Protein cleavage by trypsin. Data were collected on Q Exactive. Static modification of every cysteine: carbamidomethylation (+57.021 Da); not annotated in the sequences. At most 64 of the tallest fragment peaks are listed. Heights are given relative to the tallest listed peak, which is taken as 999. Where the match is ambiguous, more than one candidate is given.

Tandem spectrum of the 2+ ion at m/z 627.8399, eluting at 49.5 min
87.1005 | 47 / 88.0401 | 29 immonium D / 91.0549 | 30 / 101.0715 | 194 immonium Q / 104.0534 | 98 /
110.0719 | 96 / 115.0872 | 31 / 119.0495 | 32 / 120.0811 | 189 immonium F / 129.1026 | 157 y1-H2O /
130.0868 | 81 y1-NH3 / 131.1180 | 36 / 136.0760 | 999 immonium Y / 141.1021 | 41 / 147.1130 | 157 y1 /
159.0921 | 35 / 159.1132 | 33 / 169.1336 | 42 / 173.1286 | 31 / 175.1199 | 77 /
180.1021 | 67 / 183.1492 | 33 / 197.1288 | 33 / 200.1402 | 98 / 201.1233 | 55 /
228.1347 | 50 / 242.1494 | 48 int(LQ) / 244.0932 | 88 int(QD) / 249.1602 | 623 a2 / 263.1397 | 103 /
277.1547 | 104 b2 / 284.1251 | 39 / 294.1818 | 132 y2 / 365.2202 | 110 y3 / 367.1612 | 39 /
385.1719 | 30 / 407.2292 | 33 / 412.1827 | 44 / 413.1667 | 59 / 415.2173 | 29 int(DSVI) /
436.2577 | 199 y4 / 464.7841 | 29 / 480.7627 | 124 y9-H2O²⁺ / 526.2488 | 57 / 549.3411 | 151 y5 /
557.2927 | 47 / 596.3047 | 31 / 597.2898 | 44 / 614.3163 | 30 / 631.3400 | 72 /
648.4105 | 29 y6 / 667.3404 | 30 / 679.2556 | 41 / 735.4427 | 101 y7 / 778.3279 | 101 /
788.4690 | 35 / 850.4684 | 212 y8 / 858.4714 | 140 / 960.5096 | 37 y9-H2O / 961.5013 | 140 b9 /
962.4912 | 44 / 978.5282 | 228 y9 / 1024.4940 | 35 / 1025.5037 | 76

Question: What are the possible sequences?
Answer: YLQDSVIAAFK - 0.99

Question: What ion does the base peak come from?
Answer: That's immonium Y at m/z 136.0760, in other words the immonium ion of tyrosine.

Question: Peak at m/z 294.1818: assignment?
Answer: m/z 294.1818 is due to y2, that is, the last 2 residues (FK), charge 1+.

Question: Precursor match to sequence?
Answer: Calculation gives m/z 627.8401, hence an error of -0.3 ppm.